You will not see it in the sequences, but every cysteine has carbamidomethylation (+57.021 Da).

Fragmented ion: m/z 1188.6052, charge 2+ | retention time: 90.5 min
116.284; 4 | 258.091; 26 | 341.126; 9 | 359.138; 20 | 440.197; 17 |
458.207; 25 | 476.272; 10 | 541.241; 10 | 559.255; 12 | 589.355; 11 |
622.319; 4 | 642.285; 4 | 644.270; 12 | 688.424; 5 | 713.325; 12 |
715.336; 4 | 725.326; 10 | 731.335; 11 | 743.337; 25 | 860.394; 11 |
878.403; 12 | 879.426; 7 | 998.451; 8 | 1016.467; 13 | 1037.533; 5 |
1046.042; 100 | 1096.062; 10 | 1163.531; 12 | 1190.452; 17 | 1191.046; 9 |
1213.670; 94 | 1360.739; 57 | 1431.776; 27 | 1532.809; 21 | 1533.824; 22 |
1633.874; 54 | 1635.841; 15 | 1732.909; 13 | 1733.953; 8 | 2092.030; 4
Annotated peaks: [(476.272, "y4"), (589.355, "y5 +L"), (688.424, "y6 +V"), (1213.670, "y11"), (1360.739, "y12 +F"), (1431.776, "y13 +A"), (1532.809, "y14 +T"), (1633.874, "y15 +T"), (1732.909, "y16 +V"), (1046.042, "y19++ +PCT"), (644.270, "b6"), (743.337, "b7 +V"), (1016.467, "b10 +TTA"), (1163.531, "b11 +F"), (1037.533, "y19-NH3++"), (725.326, "b7-H2O"), (998.451, "b10-H2O"), (258.091, "internal PC"), (341.126, "internal PCT-H2O"), (359.138, "internal PCT"), (458.207, "internal VPCT"), (559.255, "internal PCTVT"), (1533.824, "y14 isotope")]
Possible sequences:
* GEVPCTVTTAFPLDEAVLSELK	90%
Chemical formula: C105H170N24O36S; Measured neutral mass: 2375.196 Da; Order not fixed by the main ion series: G1-V3, P4-T6, P12-A16, S19-K22

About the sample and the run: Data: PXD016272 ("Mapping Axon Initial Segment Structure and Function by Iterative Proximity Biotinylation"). Sample: Rattus norvegicus. Recorded for this sample: strain: Sprague-Dawley; material: primary hippocampal neurons; extract: streptavidin pull-down of biotinylated proteins. Enzyme used for proteolysis: trypsin. The fragmentation method was HCD.